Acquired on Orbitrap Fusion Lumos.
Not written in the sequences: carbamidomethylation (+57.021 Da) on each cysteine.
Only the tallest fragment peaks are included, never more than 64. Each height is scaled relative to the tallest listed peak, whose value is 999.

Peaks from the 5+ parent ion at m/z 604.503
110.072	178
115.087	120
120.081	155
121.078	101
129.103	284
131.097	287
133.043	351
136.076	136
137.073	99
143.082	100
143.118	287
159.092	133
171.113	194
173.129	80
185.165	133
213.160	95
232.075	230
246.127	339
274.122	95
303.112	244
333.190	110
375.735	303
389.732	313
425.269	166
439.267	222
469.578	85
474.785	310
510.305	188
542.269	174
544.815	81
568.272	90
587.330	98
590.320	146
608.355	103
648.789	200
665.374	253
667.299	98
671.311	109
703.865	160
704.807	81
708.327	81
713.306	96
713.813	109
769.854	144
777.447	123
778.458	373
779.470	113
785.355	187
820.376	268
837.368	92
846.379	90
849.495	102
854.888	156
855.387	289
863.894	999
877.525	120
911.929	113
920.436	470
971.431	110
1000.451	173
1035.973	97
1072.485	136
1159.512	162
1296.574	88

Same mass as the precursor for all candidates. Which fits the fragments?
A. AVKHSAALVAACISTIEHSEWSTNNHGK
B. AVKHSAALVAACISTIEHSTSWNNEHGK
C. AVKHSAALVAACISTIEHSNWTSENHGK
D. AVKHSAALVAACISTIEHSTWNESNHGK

D - AVKHSAALVAACISTIEHSTWNESNHGK. Matched b and y fragment ions: 23 for A, 24 for B, 24 for C and 26 for D.

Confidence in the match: high
Ion assignments:
863.89,y(15)²⁺
920.44,y(16)²⁺
778.46,b(8)
133.04,Imm-C(cam)
246.13,int(CI-CO)
389.73,b(8)²⁺
474.79,b(10)²⁺
855.39,y(15)-NH3²⁺
143.12,a(2)
129.10,y(1)-H2O
820.38,y(14)²⁺
665.37,b(7)
303.11,int(AAC)
232.08,int(AC)
439.27,b(9)²⁺
648.79,y(11)²⁺
171.11,b(2)
510.31,b(11)²⁺
785.36,y(7)
110.07,Imm-H
542.27,y(5)
1000.45,y(17)²⁺
1159.51,y(10)
854.89,y(15)-H2O²⁺
590.32,b(12)²⁺
769.85,y(13)²⁺
1072.49,y(9)
159.09,Imm-W
185.17,int(LV-CO)
115.09,int(AA-CO)
877.53,b(9)
779.47,b(8)+i
911.93,y(16)-NH3²⁺
971.43,y(8)
333.19,b(7)²⁺
671.31,y(6)
713.81,y(12)²⁺+i
143.08,int(AA)
667.30,y(17)³⁺
1035.97,y(18)²⁺
713.31,y(12)²⁺
274.12,int(CI)
213.16,int(LV)
1296.57,y(11)